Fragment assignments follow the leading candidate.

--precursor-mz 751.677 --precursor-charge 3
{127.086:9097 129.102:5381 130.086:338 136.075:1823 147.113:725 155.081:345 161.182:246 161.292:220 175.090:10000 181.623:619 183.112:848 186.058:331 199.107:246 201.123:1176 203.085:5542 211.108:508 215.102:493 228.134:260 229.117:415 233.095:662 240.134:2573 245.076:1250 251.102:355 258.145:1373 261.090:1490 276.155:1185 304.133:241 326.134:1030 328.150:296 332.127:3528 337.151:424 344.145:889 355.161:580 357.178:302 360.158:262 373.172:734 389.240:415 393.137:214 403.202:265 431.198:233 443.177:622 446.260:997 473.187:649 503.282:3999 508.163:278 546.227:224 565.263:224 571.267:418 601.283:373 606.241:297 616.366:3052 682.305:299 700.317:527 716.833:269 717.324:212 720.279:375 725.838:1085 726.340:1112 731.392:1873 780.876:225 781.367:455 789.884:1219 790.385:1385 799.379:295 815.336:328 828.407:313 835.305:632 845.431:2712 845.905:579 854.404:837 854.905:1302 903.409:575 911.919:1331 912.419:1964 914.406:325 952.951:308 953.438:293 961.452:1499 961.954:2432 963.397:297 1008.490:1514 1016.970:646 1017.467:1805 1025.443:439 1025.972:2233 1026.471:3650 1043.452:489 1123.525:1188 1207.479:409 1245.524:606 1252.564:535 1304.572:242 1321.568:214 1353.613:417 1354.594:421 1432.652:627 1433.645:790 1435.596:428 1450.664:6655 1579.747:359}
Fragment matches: y1 at 147.11 | y2 at 276.16 | y3 at 389.24 | y4 at 446.26 | y5 at 503.28 | y6 at 616.37 | y7 at 731.39 | y8 at 845.43 | y9 at 1008.49 | y10 at 1123.53 | y11 at 1252.56 | y12 at 1353.61 | y13 at 1450.66 | y13 2+ at 725.84 | y14 2+ at 789.88 | y15 2+ at 854.40 | y16 2+ at 911.92 | y17 2+ at 961.45 | y18 2+ at 1025.97 | b2 at 203.09 | b3 at 332.13 | b4 at 431.20 | b5 at 546.23 | b11 at 1245.52 | y1-H2O at 129.10 | y1-NH3 at 130.09 | y2-H2O at 258.15 | y8-NH3 at 828.41 | y13-H2O at 1432.65 | y13-NH3 at 1433.65 | y13-H2O 2+ at 716.83 | y13-NH3 2+ at 717.32 | y14-H2O 2+ at 780.88 | y14-NH3 2+ at 781.37 | y16-NH3 2+ at 903.41 | y17-NH3 2+ at 952.95 | y18-H2O 2+ at 1016.97 | y18-NH3 2+ at 1017.47 | a2 at 175.09 | a3 at 304.13 | a4 at 403.20 | internal PT at 199.11 | internal EV-CO at 201.12 | internal EV-H2O at 211.11 | internal VD at 215.10 | internal IGG at 228.13 | internal EV at 229.12 | internal ME-CO at 233.10 | internal DE at 245.08 | internal ME at 261.09 | internal EVD-H2O at 326.13 | internal PTE at 328.15 | internal EVD at 344.15 | internal DEK-H2O at 355.16 | internal GGLE at 357.18 | internal MEV at 360.16 | internal DEK at 373.17 | internal DYN at 393.14 | internal PTED at 443.18 | internal EVDE at 473.19 | internal DYND at 508.16 | internal PTEDY at 606.24 | internal PTEDYN at 720.28 | imm Y at 136.08 | y13 2+ M+1 at 726.34 | y14 2+ M+1 at 790.39 | y15 2+ M+1 at 854.91 | y16 2+ M+1 at 912.42 | y17 2+ M+1 at 961.95 | y18 2+ M+1 at 1026.47
Peptide: AMEVDEKPTEDYNDIGGLEK [confident]
Formula: C95H149N23O38S
Theoretical neutral mass: 2252.0155 Da
Explained intensity: 81%
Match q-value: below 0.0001
Order not shown by the fragments: A1-M2

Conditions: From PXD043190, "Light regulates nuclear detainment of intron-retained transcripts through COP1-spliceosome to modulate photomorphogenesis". In terms of species, the sample is from Arabidopsis thaliana. Sample conditions: genotype: DCS1 overexpression (YFP tag); treatment: immunoprecipitation bait DCS1 (YFP tag). Digestion was done with trypsin. Acquisition: HCD on Orbitrap Fusion.